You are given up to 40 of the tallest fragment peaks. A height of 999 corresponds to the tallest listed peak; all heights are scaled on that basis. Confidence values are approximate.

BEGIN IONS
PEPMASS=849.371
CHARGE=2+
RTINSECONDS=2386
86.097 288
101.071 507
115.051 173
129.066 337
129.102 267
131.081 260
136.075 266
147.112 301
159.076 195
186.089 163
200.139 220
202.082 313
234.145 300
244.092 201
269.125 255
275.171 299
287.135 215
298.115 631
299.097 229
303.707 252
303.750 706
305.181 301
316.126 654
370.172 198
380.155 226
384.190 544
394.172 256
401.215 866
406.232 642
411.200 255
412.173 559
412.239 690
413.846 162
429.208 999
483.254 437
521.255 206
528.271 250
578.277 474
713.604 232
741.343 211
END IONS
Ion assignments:
| m/z | ion |
|---|---|
| 147.112 | y1 |
| 234.145 | y2 |
| 305.181 | y3 |
| 406.232 | y4 |
| 521.255 | y5 |
| 578.277 | y6 |
| 741.343 | y7 |
| 129.066 | b2 |
| 186.089 | b3 |
| 287.135 | b4 |
| 129.102 | y1-H2O |
| 269.125 | b4-H2O |
| 101.071 | a2 |
| 136.075 | Y immonium |
Putative IDs:
1. GAGTQDYTYYGN[Deamidated]TASK, probability 98%
Theoretical neutral mass: 1696.7217 Da
Bonds covered: 10 of 15
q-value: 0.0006
Order not shown by the fragments: G1-A2, Q5-Y9

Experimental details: Species of origin: Fructobacillus tropaeoli. The sample: strain: CRL 2034; material: cell-free extract; medium: MRSf; time: 24 h growth; extract: size-exclusion chromatography selenium peak fraction, trypsin digest. Enzyme used for proteolysis: trypsin. Recorded with HCD fragmentation (instrument: Q Exactive HF).